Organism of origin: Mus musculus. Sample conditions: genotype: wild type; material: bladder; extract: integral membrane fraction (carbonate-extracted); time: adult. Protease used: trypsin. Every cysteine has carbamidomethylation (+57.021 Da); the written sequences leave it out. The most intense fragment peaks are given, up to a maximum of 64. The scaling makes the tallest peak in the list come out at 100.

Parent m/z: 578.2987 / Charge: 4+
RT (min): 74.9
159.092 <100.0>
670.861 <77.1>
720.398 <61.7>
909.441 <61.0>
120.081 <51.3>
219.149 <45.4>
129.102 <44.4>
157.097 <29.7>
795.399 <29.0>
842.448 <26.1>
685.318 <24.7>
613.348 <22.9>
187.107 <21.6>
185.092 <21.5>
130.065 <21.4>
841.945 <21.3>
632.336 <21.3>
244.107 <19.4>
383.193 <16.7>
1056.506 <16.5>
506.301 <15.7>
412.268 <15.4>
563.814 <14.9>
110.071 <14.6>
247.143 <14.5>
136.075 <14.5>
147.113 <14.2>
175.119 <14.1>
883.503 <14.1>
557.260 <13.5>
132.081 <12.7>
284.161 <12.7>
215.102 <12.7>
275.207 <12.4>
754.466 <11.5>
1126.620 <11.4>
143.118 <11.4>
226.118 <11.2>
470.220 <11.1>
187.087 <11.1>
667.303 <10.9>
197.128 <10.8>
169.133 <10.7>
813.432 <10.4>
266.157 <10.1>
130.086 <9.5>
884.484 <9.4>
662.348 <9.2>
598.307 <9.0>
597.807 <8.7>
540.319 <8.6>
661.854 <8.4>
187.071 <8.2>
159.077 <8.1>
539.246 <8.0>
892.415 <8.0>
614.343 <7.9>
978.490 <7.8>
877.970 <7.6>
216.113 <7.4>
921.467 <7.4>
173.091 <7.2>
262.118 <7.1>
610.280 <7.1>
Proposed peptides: {"SPVADSAGWVDVDKETLQHKK": "very high"}
Modified residues: none | Elemental formula: C101H160N28O34 | Calculated mass: 2309.1652 Da | Precursor mass error: +0.2 ppm | Explained intensity: 65% | Bonds covered: 18 of 20 | Organism: Mus musculus | Neutral mass: 2309.166 Da
Peaks accounted for:
ion	m/z
H immonium	110.071
y(1)-H2O	129.102
y(1)-NH3	130.086
y(1)	147.113
a(2)	157.097
internal SA	159.077
W immonium	159.092
internal PV-CO	169.133
b(2)	185.092
internal AD	187.071
internal VD-CO	187.107
internal PV	197.128
internal VD	215.102
internal GW-CO	216.113
internal GW	244.107
y(2)	275.207
b(3)	284.161
internal PVAD	383.193
y(3)	412.268
b(5)	470.220
y(8)++	506.301
b(6)-H2O	539.246
y(4)	540.319
b(6)	557.260
y(9)++	563.814
b(7)-H2O	610.280
y(10)++	613.348
y(11)-H2O++	661.854
y(11)-NH3++	662.348
b(8)-H2O	667.303
y(11)++	670.861
b(8)	685.318
y(12)++	720.398
y(6)	754.466
y(13)++	813.432
y(14)++	841.945
y(14)++ M+1	842.448
y(7)	883.503
y(17)++	978.490
y(9)	1126.620